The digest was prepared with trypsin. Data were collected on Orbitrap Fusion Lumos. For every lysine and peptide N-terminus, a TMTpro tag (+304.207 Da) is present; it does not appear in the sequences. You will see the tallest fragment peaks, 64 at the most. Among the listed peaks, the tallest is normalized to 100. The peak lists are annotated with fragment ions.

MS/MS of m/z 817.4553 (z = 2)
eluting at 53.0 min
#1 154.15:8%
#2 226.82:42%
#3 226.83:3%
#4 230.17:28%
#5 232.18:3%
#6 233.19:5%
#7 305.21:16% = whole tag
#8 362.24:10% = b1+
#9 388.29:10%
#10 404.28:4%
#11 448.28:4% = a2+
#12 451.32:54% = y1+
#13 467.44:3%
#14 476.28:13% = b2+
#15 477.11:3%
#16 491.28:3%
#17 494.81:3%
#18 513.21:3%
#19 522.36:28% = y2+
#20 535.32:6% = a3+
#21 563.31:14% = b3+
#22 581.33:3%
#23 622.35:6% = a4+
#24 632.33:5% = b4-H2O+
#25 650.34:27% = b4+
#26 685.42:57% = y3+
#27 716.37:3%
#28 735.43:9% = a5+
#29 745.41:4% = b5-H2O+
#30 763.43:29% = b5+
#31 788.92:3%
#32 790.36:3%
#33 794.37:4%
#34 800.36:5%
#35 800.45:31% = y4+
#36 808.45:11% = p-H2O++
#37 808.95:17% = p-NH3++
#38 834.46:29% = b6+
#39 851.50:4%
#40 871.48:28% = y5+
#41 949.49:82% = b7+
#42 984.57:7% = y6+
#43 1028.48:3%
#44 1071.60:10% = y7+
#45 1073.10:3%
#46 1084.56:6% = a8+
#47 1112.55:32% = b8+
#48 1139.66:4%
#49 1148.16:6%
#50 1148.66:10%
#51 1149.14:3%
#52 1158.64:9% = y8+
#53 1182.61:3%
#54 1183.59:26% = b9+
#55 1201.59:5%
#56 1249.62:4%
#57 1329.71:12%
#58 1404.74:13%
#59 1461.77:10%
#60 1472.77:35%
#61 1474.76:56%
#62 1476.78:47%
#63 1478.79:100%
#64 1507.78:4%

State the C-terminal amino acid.
The residue is lysine (K).

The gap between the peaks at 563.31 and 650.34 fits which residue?
The step is 87.03; serine (S) has residue mass 87.03 and matches it.

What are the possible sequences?
GNSSLADYAK
Assignment confidence: high
Not ruled out: none found

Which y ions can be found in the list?
y1, y2, y3, y4, y5, y6, y7 and y8.

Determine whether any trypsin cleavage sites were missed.
None present.